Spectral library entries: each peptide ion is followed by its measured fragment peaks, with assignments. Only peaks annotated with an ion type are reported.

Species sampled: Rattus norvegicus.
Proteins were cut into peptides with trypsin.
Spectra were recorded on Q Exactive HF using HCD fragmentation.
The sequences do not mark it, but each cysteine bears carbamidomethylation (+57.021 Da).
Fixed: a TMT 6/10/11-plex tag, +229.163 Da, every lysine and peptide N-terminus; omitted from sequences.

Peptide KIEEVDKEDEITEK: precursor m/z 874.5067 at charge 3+
230.171 100 tag ion
376.275 75 y1
587.430 10 b1
606.370 23 y3
719.454 13 y4
725.415 90 y8(2+)
830.012 13 b8(2+)
830.475 57 y5-H2O
831.452 76 y5-NH3
848.491 41 y5
868.514 27 parent-H2O(3+)
887.517 59 b9(2+)
952.030 20 b10(2+)
963.523 13 y6
1008.589 10 b11(2+)
1123.626 16 b13(2+)
1172.691 42 b6
Chance of being right: 99%